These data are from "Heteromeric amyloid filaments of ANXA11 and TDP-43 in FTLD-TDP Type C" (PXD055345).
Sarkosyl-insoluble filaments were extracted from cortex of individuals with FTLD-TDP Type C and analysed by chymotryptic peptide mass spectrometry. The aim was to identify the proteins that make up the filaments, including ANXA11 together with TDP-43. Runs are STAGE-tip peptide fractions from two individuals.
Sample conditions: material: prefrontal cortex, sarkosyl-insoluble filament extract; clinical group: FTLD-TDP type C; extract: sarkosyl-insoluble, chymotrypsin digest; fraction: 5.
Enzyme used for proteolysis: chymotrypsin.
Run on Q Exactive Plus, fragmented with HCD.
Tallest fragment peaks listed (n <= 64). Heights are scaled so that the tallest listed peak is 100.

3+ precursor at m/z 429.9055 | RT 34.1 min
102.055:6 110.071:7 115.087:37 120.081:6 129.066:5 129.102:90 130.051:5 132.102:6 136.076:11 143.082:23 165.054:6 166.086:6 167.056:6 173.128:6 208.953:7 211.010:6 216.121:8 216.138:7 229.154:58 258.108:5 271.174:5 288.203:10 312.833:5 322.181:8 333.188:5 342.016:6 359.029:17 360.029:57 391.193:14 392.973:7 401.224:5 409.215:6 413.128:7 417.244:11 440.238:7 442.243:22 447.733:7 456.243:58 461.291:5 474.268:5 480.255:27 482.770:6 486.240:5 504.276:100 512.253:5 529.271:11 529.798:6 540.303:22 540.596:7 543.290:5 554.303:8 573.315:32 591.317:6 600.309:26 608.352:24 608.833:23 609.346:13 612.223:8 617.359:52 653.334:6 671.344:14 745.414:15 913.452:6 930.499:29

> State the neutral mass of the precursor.
That works out to 1286.695 Da: (m/z − 1.00728) × 3.

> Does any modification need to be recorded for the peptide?
No, there is none to report.

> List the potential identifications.
AASKGQGALSERL
Est. probability: 0.99
Not ruled out: none close

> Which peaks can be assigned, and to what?
132.102: y1+ | 288.203: y2+ | 417.244: y3+ | 504.276: y4+ | 617.359: y5+ | 745.414: y7+ | 930.499: y9+ | 529.798: y10++ | 573.315: y11++ | 608.833: y12++ | 143.082: b2+ | 543.290: b6+ | 600.309: b7+ | 671.344: b8+ | 271.174: y2-NH3+ | 653.334: b8-H2O+ | 115.087: a2+ | 102.055: immonium E

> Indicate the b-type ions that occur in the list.
b2, b6, b7 and b8.

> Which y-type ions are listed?
y1, y2, y3, y4, y5, y7, y9, y10, y11 and y12.

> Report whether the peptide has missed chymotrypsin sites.
Cleavage did not occur after L9; the total is 1.

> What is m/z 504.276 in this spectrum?
m/z: 504.276 | Ion: y4+ | Description: the last 4 residues (SERL), charge 1+